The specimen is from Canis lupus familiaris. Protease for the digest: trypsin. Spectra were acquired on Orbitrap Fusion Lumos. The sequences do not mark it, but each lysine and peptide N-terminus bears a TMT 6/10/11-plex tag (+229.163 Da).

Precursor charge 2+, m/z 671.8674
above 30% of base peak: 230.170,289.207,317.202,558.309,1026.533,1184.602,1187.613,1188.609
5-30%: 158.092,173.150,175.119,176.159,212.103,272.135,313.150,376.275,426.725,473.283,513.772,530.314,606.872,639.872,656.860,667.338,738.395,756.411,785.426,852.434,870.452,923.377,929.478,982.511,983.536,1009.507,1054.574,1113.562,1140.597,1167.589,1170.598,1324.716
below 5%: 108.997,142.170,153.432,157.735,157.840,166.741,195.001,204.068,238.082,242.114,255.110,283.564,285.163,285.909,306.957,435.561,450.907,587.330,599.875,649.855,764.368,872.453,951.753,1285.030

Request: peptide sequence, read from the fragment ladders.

Precursor neutral mass is 1341.720 Da (m/z 671.8674, charge state 2+).

The y series is read from the C-terminus and starts from water plus a proton (19.018):
y1 175.119: +156.101 = R
y(n) 473.283: +298.164 = an unread stretch
y(n) 587.330: +114.047 = N
y(n) 785.426: +198.096 = perhaps P + T (order unknown)
y(n) 872.453: +87.027 = S
y(n) 929.478: +57.025 = G
y(n) 1026.533: +97.055 = P
Intact peptide (MH+) less the final y ion: 316.19 = S with the terminal +229.16

b series, read from the N-terminus, starting from a proton (1.007):
b1 317.202: +316.195 = S with the terminal +229.16
b(n) 558.309: +241.107 = an unread stretch
b(n) 756.411: +198.102 = perhaps P + T (order unknown)
b(n) 870.452: +114.041 = N
b(n) 983.536: +113.084 = L/I
b(n) 1054.574: +71.038 = A
Interval from the last b ion to the full peptide (MH+ less H2O): 270.14 = perhaps N + R (order unknown)

Joining the ladders at b 1054.574 and y 175.119: 114.04 = N

Together the steps give SPGS<198.102>NLANR, with each open stretch written as its mass. I and L are not distinguished.

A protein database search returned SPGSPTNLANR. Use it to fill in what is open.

PT accounts for the 198.102 gap (calc. 198.100).
The peptide's calculated mass is 1341.720 Da.

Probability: 99%
Ion assignments: 158.09 is y1-NH3 | 175.12 is y1 | 230.17 is intact tag | 242.11 is int PGS | 272.14 is y2-NH3 | 289.21 is a1 | 313.15 is int PTN | 317.20 is b1 | 473.28 is y4 | 513.77 is y10^2+ | 530.31 is a4 | 558.31 is b4 | 587.33 is y5 | 738.40 is b6-H2O | 756.41 is b6 | 785.43 is y7 | 852.43 is b7-H2O | 870.45 is b7 | 872.45 is y8 | 929.48 is y9 | 983.54 is b8 | 1009.51 is y10-NH3 | 1026.53 is y10 | 1054.57 is b9